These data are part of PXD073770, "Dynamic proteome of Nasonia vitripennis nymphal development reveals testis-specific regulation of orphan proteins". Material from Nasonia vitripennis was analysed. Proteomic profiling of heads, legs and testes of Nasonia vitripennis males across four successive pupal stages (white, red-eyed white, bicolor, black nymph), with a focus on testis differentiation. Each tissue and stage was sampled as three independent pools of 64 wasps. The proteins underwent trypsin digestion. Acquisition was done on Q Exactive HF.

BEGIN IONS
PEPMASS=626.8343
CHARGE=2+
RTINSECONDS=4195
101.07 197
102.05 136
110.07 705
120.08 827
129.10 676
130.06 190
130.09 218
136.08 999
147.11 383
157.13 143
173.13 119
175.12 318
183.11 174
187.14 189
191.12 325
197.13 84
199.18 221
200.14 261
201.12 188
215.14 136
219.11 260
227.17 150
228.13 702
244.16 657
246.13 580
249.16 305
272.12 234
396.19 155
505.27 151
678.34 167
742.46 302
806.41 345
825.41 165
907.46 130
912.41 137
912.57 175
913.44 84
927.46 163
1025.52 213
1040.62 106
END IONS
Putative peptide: INLSFYGVDPK
Confidence: 99%
Modified residues: none
Elemental formula: C59H89N13O17
Mass error: +3.3 ppm
Matched intensity: 47%
Cleavages seen: 5 of 10
From protein: Uncharacterized protein (A0A7M7QE80)
Residues: 161-171
Precursor neutral mass: 1251.654 Da
Residues whose order the peaks leave open: I1-N2, L3-S4, Y6-D9
Fragment assignments:
* 147.11 = y1+
* 244.16 = y2+
* 678.34 = y6+
* 825.41 = y7+
* 1025.52 = y9+
* 228.13 = b2+
* 129.10 = y1-H2O+
* 130.09 = y1-NH3+
* 200.14 = a2+
* 272.12 = int(GVD)
* 120.08 = immonium F
* 136.08 = immonium Y